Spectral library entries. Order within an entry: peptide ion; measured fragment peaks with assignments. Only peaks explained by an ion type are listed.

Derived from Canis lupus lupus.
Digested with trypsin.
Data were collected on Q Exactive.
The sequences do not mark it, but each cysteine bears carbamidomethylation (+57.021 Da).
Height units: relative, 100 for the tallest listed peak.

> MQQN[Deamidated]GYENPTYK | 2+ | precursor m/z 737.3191
104.0530 100 imm M
129.1021 7 y1-H2O
130.0860 5 y1-NH3
136.0755 19 imm Y
147.1127 13 y1
181.0972 3 int(PT-H2O)
199.1073 3 int(PT)
212.1028 6 int(NP)
232.1113 6 a2
242.0945 2 b2-H2O
243.0795 27 b2-NH3
257.1238 7 int(QQ)
260.1057 74 b2
293.1121 4 int(YE)
295.1375 2 int(NPT-H2O)
301.1145 2 int(QN[Deamidated]G)
310.1753 18 y2
313.1490 2 int(NPT)
344.1597 5 int(PTY-H2O)
362.1685 3 int(PTY)
371.1376 5 b3-NH3
388.1639 13 b3
407.1539 4 int(YEN)
411.2250 5 y3
464.1753 2 int(QN[Deamidated]GY)
465.1598 2 int(N[Deamidated]GYE)
490.2676 7 y4-H2O
508.2756 70 y4
598.7629 24 y10-H2O++
605.2919 3 y5-NH3
607.7717 3 y10++
622.3194 33 y5
662.7920 18 y11-H2O++
671.8016 2 y11++
728.8022 2 parent-NH3++
733.3566 6 y6-H2O
734.3398 3 y6-NH3
751.3625 22 y6
914.4255 12 y7
971.4453 31 y8
1086.4717 64 y9
1196.5262 13 y10-H2O
1197.5045 47 y10-NH3
1214.5319 32 y10
1325.5629 12 y11-NH3
Certainty: confident